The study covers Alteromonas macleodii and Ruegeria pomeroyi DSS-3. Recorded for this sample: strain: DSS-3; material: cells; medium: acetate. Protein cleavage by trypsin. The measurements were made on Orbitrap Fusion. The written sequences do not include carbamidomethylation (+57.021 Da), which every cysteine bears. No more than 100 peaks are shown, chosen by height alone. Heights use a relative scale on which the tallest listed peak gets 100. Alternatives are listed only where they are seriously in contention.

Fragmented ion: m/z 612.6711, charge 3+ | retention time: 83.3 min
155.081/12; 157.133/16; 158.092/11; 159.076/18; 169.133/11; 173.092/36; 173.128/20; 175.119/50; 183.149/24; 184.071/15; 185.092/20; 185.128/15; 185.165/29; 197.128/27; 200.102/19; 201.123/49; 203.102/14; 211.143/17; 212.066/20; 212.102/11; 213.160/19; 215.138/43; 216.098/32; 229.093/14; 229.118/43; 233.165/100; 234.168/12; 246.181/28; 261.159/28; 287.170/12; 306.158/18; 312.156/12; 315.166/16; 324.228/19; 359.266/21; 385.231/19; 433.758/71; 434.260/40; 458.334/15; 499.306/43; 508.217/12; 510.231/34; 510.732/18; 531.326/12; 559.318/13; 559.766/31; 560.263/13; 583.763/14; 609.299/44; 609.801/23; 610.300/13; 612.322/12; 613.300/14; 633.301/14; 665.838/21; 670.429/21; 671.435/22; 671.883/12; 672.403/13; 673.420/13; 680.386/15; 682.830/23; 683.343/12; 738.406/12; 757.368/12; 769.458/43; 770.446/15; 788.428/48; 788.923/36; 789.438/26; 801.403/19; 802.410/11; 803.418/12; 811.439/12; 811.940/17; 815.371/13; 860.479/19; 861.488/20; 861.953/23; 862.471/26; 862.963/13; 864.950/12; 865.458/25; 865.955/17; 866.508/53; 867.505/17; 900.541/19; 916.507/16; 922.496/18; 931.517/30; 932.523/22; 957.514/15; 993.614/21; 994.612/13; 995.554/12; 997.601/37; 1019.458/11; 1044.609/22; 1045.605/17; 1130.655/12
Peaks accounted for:
| m/z | ion |
|---|---|
| 246.181 | y2 +VK |
| 359.266 | y3 +L |
| 458.334 | y4 +V |
| 993.614 | y9 |
| 1130.655 | y10 +H |
| 680.386 | y12^2 +QT |
| 788.428 | y14^2 +TD |
| 861.953 | y15^2 +F |
| 261.159 | b2 +IF |
| 671.883 | y12-17^2 |
| 233.165 | a2 |
| 234.168 | a2 iso1 |
| 788.923 | y14^2 iso1 |
| 994.612 | y9 iso1 |
Possible identities:
#1 IFTDQTHGIEHVVLVK: 99%
Modified residues: none; Formula: C84H134N22O24; Error: -1.4 ppm; Protein: 3,4-dihydroxy-2-butanone 4-phosphate synthase (ribB, Q5LSK6); Observed mass: 1834.991 Da